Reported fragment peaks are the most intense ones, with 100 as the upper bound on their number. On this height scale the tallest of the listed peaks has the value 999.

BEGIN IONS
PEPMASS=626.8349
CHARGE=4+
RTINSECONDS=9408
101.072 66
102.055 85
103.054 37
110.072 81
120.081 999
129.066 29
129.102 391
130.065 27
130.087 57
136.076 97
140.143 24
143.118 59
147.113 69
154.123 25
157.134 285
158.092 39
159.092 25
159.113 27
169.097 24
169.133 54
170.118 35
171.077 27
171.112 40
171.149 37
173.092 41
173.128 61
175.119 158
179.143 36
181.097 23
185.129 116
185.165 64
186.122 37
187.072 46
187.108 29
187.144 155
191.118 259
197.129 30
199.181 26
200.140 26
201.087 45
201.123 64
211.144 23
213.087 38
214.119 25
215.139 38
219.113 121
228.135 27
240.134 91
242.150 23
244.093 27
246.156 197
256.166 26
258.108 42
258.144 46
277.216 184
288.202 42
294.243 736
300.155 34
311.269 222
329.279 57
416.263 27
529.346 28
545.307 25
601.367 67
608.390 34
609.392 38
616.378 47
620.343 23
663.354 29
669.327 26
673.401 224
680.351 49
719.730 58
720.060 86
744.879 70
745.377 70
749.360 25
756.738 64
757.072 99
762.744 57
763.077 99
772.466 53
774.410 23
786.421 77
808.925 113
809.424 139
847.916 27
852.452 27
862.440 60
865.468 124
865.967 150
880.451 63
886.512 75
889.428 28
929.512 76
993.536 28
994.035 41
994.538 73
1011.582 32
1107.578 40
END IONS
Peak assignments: 175.119 [y1]; 246.156 [y2]; 601.367 [y5]; 680.351 [y11++]; 744.879 [y12++]; 808.925 [y13++]; 865.468 [y14++]; 929.512 [y15++]; 994.035 [y16++]; 719.730 [y18+++]; 762.744 [y19+++]; 786.421 [y20+++]; 219.113 [b2]; 158.092 [y1-NH3]; 191.118 [a2]; 258.108 [internal-AEG]; 300.155 [internal-EGL]; 102.055 [imm. E]; 120.081 [imm. F]; 720.060 [y18+++ M+1]; 745.377 [y12++ M+1]; 763.077 [y19+++ M+1]; 809.424 [y13++ M+1]; 865.967 [y14++ M+1]; 994.538 [y16++ M+1]
Match: FAEGLEKLKEC(+57.02)VLRDDLLEAR
Confidence in the match: 99%
PTMs: carbamidomethylation on C11
Molecular formula: C109H182N30O35S
Precursor mass error: +0.0 ppm
Matched intensity: 39%
Cleavages seen: 12 of 20
Observed mass: 2503.310 Da
Order not fixed by the main ion series: G4-L5, C11-D16, L17-E19

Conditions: The biological material was derived from Homo sapiens. The study maps proteome changes in primary human peripheral blood mononuclear cells upon inflammatory stimulation and the counter-regulation by dexamethasone. This dataset holds the nuclear protein fraction of inflammation-stimulated cells from three donors, each split into four parts measured in duplicate. The sample: material: peripheral blood mononuclear cells; treatment: inflammatory stimulation; extract: nuclear proteins; method: Q Exactive LC-MS/MS. Digestion protease: trypsin. Fragmentation technique: HCD.